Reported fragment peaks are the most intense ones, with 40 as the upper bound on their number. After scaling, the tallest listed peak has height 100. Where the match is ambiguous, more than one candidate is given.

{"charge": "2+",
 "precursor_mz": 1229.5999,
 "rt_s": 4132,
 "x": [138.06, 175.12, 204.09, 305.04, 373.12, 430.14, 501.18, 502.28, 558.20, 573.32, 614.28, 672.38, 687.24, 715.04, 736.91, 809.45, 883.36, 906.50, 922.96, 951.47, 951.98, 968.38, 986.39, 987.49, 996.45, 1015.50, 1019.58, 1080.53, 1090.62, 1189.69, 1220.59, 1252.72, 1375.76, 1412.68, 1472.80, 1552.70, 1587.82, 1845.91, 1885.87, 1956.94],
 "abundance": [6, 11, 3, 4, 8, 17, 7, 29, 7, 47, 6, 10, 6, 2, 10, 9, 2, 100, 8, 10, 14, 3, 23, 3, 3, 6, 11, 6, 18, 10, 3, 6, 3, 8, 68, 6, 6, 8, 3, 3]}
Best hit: ALDEGAGPC[Carbamidomethyl]DPGEVALPHVAPMVR
Reliability: very high
Error: +2.9 ppm; Intensity explained: 86%; From protein: SH2 domain-containing protein 3A (SH2D3A, Q9BRG2); Species: Homo sapiens; Measured neutral mass: 2457.185 Da; Residues the ladder does not order: A1-E4, G5-A6, P8-C9, G12-E13, P21-V23
Ion assignments: 175.12 y1, 373.12 int. PC[Carbamidomethyl]D, 430.14 int. GPC[Carbamidomethyl]D, 502.28 y4, 573.32 y5, 614.28 b7, 672.38 y6, 736.91 y14^2, 809.45 y7, 906.50 y8, 922.96 y17^2, 951.47 y18^2, 951.98 y18^2 13C, 968.38 b10-H2O, 986.39 b10, 1015.50 y20^2, 1019.58 y9, 1090.62 y10, 1189.69 y11, 1220.59 p-H2O^2, 1375.76 y13, 1472.80 y14, 1552.70 b16, 1587.82 y15, 1885.87 b19

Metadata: The origin of the sample is Homo sapiens. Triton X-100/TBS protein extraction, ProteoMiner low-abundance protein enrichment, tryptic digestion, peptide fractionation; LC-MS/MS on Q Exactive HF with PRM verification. The sample: material: bladder tissue; method: LC-MS/MS, Q Exactive HF. The protease used was trypsin. Precursors were fragmented using HCD.